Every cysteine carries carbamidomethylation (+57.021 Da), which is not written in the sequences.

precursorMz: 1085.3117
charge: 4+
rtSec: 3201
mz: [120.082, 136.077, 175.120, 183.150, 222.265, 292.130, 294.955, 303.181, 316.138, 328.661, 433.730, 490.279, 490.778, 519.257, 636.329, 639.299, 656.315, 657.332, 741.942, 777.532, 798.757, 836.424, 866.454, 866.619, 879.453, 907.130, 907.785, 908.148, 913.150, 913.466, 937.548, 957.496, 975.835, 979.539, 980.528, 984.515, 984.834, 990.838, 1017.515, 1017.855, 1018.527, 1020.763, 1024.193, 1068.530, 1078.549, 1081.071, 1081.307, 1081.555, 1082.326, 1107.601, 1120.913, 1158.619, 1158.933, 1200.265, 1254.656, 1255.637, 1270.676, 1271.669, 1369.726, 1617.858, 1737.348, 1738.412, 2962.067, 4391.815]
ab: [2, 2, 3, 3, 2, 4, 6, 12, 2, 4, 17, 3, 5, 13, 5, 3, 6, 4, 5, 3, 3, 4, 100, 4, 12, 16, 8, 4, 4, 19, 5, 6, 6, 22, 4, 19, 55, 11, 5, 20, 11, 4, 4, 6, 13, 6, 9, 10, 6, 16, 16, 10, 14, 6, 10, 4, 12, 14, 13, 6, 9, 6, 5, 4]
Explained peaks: 175.120 [y1]; 303.181 [y2]; 519.257 [y4]; 656.315 [y5]; 328.661 [y5++]; 866.454 [y7]; 433.730 [y7++]; 979.539 [y8]; 490.279 [y8++]; 1107.601 [y9]; 1270.676 [y10]; 1369.726 [y11]; 937.548 [b18++]; 879.453 [b24+++]; 913.150 [b25+++]; 639.299 [y5-NH3]; 1081.071 [precursor-NH3++++]; 292.130 [internal FSG]; 120.082 [imm F]; 136.077 [imm Y]; 1271.669 [y10 isotope]
Candidate: IFSGPLKGIELAVRPHSAPEYEDETMTVYQIPIHSEQR
Match probability: 90%
PTMs: none
Bonds covered: 12 of 37
Protein's organism: Homo sapiens

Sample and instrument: The material is from Homo sapiens. Protease used: trypsin. Fragmentation used: HCD.